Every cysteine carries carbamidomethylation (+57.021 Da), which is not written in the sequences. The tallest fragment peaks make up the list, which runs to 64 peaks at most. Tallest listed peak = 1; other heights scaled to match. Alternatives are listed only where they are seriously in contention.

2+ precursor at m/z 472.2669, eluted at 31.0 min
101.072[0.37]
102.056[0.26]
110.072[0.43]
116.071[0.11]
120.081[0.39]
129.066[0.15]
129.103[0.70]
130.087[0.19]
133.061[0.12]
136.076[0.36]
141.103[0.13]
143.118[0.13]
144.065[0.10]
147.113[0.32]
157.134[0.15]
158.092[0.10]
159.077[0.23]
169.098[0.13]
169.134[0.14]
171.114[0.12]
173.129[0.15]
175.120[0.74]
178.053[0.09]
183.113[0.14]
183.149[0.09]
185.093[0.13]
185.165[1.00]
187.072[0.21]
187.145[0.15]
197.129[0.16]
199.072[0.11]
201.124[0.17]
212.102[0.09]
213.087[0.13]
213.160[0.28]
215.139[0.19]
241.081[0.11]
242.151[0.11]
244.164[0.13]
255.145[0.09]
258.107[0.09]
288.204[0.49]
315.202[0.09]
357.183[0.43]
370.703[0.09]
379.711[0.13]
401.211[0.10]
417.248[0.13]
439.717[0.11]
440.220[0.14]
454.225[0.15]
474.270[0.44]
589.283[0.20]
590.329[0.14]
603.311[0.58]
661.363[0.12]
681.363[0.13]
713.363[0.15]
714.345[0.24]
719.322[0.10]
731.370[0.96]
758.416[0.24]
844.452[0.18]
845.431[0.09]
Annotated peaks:
175.120,y1 +R
288.204,y2 +I
417.248,y3 +E
474.270,y4 +G
603.311,y5 +E
731.370,y6 +Q
844.452,y7 +L
213.160,b2 +VL
158.092,y1-NH3
713.363,y6-H2O
714.345,y6-NH3
357.183,y6-H2O²⁺
185.165,a2
101.072,immonium Q
102.056,immonium E
Interpretation: VLQEGEIR, probability 0.99
Modified residues: none; Formula: C40H70N12O14; Calculated monoisotopic mass: 942.5134 Da; Matched intensity: 44%; Backbone bonds with an ion: 7 of 7; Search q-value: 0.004; Residues the ladder does not order: none

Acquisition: The proteins underwent trypsin digestion. Acquisition details: instrument Q Exactive, fragmentation HCD.